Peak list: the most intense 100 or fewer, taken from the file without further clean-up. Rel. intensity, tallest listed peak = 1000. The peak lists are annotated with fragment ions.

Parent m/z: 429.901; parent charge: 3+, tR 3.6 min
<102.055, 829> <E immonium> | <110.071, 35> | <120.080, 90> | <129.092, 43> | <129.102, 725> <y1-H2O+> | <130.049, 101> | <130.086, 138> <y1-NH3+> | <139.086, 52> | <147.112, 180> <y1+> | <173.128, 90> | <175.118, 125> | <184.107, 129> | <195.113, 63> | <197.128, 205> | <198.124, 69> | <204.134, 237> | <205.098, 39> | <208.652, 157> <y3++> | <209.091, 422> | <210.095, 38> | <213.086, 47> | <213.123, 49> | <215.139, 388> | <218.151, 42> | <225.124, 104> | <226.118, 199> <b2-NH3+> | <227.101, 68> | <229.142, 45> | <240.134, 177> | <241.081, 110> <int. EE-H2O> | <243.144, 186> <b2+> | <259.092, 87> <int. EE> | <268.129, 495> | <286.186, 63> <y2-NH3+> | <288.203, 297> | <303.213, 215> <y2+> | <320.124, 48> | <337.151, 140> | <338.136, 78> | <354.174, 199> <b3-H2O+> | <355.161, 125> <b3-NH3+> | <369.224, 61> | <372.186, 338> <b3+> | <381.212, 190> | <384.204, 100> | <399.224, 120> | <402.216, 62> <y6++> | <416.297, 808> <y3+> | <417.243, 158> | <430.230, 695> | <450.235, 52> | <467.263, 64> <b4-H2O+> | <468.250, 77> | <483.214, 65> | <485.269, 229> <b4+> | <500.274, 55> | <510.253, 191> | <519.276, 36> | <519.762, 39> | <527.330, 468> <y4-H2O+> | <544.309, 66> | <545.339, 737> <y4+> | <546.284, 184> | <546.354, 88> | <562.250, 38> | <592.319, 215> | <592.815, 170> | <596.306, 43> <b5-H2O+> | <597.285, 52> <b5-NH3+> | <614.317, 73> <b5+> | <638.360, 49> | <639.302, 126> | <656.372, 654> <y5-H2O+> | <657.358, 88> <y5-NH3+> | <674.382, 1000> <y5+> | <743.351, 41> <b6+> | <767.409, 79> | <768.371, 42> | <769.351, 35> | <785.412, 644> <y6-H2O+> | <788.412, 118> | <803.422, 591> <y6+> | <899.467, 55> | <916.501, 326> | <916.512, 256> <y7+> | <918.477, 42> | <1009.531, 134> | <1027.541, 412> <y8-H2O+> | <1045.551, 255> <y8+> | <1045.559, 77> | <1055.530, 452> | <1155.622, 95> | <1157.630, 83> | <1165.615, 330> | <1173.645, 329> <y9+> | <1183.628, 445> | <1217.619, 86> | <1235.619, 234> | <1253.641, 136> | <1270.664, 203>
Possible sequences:
1) NKELEEELRK, high, 99%
Mods: none
Elemental formula: C54H94N16O20
Measured neutral mass: 1286.681 Da
Stretches of unproven order: none

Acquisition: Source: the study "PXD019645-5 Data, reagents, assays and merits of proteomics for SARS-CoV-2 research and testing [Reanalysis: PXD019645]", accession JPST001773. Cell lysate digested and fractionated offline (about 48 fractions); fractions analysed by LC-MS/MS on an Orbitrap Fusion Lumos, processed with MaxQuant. Protein cleavage by trypsin. MS instrument: Orbitrap Fusion Lumos.